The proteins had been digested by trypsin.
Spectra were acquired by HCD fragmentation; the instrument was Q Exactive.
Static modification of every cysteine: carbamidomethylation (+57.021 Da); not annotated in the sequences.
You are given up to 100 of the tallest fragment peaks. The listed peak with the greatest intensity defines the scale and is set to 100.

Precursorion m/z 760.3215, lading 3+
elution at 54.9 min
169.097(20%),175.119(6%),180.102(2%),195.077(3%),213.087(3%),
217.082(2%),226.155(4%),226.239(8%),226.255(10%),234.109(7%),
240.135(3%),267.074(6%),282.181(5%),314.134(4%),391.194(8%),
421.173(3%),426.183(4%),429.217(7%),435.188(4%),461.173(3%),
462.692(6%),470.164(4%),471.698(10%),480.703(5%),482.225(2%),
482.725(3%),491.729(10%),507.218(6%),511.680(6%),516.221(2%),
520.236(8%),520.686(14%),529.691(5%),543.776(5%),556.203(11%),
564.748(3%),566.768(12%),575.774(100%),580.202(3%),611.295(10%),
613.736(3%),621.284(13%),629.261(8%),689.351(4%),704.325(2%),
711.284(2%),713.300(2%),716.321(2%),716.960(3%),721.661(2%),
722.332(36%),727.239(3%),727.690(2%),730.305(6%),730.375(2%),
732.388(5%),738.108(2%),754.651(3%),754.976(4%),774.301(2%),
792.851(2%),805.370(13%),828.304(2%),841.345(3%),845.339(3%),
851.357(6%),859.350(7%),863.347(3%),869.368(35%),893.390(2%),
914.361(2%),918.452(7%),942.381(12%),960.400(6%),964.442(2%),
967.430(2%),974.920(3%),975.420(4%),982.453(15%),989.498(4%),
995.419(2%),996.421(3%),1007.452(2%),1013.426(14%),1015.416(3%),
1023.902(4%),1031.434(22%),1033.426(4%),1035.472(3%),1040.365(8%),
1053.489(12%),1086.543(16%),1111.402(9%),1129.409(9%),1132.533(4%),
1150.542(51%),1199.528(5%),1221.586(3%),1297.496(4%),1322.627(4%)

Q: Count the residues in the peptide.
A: Residues: 20.

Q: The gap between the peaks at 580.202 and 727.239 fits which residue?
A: The residue matching the gap of 147.037 is methionine (M) with oxidation, residue mass 147.035.

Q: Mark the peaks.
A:
b2-98 169.10
y1 175.12
internal SE 217.08
internal APA 240.14
b2 267.07
internal PAI 282.18
internal PSE 314.13
y3 391.19
y7-18^2+ 426.18
internal PAIM[+15.9949] 429.22
y7^2+ 435.19
internal PSEM[+15.9949] 461.17
b5-98 482.23
y8-18^2+ 482.73
y8^2+ 491.73
y4 520.24
y10-64^2+ 543.78
y10-18^2+ 566.77
y10^2+ 575.77
b5 580.20
y11^2+ 611.30
y5 621.28
b6-98 629.26
y6-18 704.33
y6 722.33
b6 727.24
b7-98 730.31
p-17^3+ 754.65
y7-64 805.37
y7-18 851.36
b8-98 859.35
y7 869.37
y8-64 918.45
b9-98 960.40
y8-18 964.44
y8 982.45
b10-98 1031.43
y9-18 1035.47
b9-18 1040.37
y9 1053.49
y10-64 1086.54
b10-18 1111.40
b10 1129.41
y10-18 1132.53
y10 1150.54
b12-98 1199.53
y11 1221.59
b12 1297.50
y12 1322.63

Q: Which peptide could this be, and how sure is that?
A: {"VS[+79.9663]PSEM[+15.9949]TETAPAIM[+15.9949]TTESER": "98%"}

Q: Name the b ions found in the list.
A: b2, b5, b6, b10 and b12.

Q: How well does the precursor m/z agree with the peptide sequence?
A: From the calculated m/z, 760.3200, an error of +2.0 ppm follows.

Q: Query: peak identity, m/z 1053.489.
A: m/z 1053.489 represents y9, namely the last 9 residues (AIMTTESER), charge 1+.

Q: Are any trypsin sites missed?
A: None.